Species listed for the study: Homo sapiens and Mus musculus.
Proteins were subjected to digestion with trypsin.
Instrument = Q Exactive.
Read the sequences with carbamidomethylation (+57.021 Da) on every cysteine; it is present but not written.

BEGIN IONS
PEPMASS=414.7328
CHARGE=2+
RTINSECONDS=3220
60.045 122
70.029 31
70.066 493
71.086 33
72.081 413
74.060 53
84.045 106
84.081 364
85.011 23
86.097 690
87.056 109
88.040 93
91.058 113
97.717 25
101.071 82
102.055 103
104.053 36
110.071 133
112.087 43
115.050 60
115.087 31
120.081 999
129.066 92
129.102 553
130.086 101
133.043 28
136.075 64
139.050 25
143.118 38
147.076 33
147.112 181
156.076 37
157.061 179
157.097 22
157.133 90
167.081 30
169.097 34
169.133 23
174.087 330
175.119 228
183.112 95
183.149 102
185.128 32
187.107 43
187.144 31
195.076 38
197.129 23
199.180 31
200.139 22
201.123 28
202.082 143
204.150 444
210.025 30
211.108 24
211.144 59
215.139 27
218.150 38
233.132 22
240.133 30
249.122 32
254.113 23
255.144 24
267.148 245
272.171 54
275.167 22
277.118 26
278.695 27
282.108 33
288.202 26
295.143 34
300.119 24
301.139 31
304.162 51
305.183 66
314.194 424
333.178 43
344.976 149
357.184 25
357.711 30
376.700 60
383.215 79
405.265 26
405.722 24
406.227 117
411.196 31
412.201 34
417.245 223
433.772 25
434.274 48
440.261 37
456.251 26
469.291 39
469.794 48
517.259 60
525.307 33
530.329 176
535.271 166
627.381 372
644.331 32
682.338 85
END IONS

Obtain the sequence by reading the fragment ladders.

Neutral precursor mass: 827.451 Da, from m/z 414.7328 at charge 2+.

Reading the y ions from the C-terminus, with water plus a proton (19.018) as the start:
y1 175.119: +156.101 = R
y2 304.162: +129.043 = E
y3 417.245: +113.083 = L/I
y4 530.329: +113.084 = L/I
y5 627.381: +97.052 = P
Gap between the last y ion and the whole peptide (MH+): 201.08 = a gap that could be N + S

b ions read from the N-terminal end; the starting point is a proton (1.007):
b2 202.082: +201.075 = a gap that could be N + S
b? 525.307: +323.225 = a gap of unknown composition
Spacing between the final b ion and MH+ minus water: 285.14 = a gap that could be E + R, or V + W

From these steps alone: <201.075>PLLER. L = Leu or Ile.

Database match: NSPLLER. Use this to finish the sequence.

NS weighs 201.075, for the gap of 201.075.
Peptide mass: 827.450 Da (calculated).

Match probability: 0.99
Assigned peaks:
175.119: y1
304.162: y2
417.245: y3
530.329: y4
627.381: y5
314.194: y5 2+
357.711: y6 2+
202.082: b2
525.307: b5
282.108: b3-NH3
87.056: a1
174.087: a2
405.722: p-H2O 2+
60.045: imm(S)
70.066: imm(P)
84.045: imm(E-H2O)
86.097: imm(L/I)
102.055: imm(E)
112.087: imm(R-NH3)